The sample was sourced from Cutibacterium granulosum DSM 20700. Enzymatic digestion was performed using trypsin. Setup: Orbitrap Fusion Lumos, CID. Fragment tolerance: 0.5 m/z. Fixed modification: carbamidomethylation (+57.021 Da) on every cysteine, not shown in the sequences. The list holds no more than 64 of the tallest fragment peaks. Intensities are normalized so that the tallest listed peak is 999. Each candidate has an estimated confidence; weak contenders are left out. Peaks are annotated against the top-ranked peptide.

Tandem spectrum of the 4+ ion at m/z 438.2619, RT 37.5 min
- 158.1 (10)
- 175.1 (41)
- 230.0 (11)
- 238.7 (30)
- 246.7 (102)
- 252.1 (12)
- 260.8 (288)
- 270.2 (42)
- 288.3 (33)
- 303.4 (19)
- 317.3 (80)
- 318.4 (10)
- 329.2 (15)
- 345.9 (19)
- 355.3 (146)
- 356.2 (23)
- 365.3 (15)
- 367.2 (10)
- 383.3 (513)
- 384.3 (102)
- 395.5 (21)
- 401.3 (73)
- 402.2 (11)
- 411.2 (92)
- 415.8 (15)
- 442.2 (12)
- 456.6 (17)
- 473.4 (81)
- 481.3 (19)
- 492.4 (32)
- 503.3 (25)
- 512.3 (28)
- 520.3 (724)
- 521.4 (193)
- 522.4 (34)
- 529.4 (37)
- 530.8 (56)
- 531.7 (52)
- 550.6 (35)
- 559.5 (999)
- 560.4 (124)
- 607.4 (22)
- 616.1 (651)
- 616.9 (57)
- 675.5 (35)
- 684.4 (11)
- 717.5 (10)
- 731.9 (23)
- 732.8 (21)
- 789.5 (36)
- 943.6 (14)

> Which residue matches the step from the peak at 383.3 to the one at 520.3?
Gap: 137.0 | Match: histidine (H) | Residue mass: 137.1

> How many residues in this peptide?
14 residues.

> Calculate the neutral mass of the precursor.
Neutral mass = 4 × (m/z − 1.00728) = 1749.018 Da.

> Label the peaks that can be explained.
175.1  y1+
288.3  y2+
401.3  y3+
529.4  y4+
789.5  y6+
395.5  y6++
473.4  y7++
530.8  y8++
559.5  y9++
616.1  y10++
411.2  y10+++
383.3  b3+
520.3  b4+
260.8  b4++
317.3  b5++
512.3  y4-NH3+
503.3  b4-NH3+
355.3  a3+
402.2  y3+ isotope
521.4  b4+ isotope

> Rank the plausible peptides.
- RLIHLGDRPYQLLR	99%

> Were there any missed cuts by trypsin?
The enzyme failed to cut after R1, giving a count of 1.